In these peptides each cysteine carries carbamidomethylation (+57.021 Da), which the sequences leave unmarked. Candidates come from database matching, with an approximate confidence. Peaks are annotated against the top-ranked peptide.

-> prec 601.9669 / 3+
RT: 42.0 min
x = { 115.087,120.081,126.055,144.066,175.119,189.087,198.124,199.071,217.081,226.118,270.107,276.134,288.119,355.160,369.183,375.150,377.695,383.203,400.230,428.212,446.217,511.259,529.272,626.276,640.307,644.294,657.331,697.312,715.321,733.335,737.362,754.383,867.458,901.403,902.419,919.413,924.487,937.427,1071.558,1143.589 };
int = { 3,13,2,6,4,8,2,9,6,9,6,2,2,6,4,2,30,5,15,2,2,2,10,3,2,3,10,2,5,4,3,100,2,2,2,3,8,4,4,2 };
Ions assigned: 175.12 [y1]; 400.23 [y3]; 529.27 [y4]; 657.33 [y5]; 754.38 [y6]; 377.70 [y6^2]; 924.49 [y8]; 1071.56 [y9]; 217.08 [b2]; 288.12 [b3]; 375.15 [b4]; 733.34 [b8]; 937.43 [b10]; 383.20 [y3-NH3]; 511.26 [y4-H2O]; 640.31 [y5-NH3]; 737.36 [y6-NH3]; 369.18 [y6-NH3^2]; 199.07 [b2-H2O]; 270.11 [b3-H2O]; 644.29 [b7-H2O]; 715.32 [b8-H2O]; 919.41 [b10-H2O]; 189.09 [a2]; 198.12 [PQ-CO internal]; 226.12 [PQ internal]; 276.13 [AFG internal]; 355.16 [PQE internal]; 120.08 [Imm-F]
Peptide candidates:
1. DTASSSLAFGIPQEPQR (99%)
Chemical formula: C77H122N22O28 | Calculated monoisotopic mass: 1802.8799 Da | Error: -0.6 ppm | Intensity explained: 91% | From protein: Melanoma-associated antigen B4 (MAGEB4, O15481) | Observed mass: 1802.879 Da

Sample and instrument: Species of origin: Homo sapiens. Protease used: trypsin. Fragmentation mode: HCD.